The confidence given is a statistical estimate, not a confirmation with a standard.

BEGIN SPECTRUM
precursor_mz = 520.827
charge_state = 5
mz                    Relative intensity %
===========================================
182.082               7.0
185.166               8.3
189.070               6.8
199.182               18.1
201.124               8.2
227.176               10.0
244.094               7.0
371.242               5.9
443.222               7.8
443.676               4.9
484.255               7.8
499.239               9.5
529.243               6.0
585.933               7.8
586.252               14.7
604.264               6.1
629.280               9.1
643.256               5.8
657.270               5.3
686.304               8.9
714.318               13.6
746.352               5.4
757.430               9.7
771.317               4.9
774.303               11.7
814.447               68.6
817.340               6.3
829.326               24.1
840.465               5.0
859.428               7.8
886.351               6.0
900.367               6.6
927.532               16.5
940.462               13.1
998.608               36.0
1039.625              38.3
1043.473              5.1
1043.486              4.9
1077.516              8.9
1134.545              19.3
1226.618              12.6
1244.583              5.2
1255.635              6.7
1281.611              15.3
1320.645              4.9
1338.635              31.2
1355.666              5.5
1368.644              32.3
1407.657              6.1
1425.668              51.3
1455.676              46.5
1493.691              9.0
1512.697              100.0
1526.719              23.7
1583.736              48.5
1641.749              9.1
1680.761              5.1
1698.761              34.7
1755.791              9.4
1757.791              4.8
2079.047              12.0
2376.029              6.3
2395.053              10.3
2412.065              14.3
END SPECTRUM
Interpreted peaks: 1512.70 [y13+], 1425.67 [y12+], 1583.74 [y14+], 1698.76 [y15+], 1338.64 [y11+], 1134.55 [y9+], 1281.61 [y10+], 2412.07 [y24+], 940.46 [y7+], 774.30 [b9+], 1755.79 [y16+], 585.93 [y16+++], 443.22 [y3+], 244.09 [int. AGD], 189.07 [b2+], 1407.66 [y12-H2O+], 1680.76 [y15-H2O+], 1043.47 [y20-H2O++]
Putative peptide: GMGGHGYGGAGDASSGFHGGH[Carbamidomethyl]FVHMR
Certainty: 0.25
Alternative assignments: GMGGHGYGGAGDASSGFH[Carbamidomethyl]GGHFVHMR (prob. 0.20); [Carbamidomethyl]-GMGGHGYGGAGDASSGFHGGHFVHMR (prob. 0.10); GMGGH[Carbamidomethyl]GYGGAGDASSGFHGGHFVHMR (prob. 0.10)
The fragments leave the site open.

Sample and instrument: Derived from Homo sapiens. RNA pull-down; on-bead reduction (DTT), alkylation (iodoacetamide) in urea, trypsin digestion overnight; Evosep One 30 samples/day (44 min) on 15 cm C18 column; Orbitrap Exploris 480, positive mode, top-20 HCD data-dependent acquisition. Digestion: trypsin. The instrument was Orbitrap Exploris 480. These are deconvoluted peaks, so an ion of higher charge, the precursor included, can appear at its 1+ m/z.